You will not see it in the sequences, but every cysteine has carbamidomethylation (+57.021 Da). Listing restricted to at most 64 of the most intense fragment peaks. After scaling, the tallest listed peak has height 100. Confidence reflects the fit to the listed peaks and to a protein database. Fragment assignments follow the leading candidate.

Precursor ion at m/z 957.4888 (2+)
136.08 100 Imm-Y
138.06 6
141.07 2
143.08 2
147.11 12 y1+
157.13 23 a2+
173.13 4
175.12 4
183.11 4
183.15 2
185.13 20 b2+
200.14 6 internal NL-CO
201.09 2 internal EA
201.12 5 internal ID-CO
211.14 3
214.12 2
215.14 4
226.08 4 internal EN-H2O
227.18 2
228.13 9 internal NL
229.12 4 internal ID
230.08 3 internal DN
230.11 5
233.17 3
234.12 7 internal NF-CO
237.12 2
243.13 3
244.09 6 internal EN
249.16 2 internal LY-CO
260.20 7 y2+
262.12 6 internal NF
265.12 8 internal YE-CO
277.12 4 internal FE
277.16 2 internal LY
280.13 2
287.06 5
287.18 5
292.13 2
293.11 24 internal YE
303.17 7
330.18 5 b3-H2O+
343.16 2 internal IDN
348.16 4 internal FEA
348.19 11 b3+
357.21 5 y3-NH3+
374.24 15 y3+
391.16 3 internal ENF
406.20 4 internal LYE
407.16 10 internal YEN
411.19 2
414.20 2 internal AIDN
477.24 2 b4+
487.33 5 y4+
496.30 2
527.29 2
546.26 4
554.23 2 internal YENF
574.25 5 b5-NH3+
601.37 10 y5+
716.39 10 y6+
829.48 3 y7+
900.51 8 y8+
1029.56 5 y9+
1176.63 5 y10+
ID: ALYENFFEAIDNLNLK (0.99)
Modifications: none
Molecular formula: C89H132N20O27
Precursor mass error: +3.1 ppm
Matched intensity: 83%
Cleavages seen: 13 of 15
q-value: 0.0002
Neutral mass: 1912.963 Da
Stretches of unproven order: A1-L2, N5-F6

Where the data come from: The sample under study is from Vibrio anguillarum. Enzyme used for proteolysis: trypsin. Setup: Q Exactive, HCD.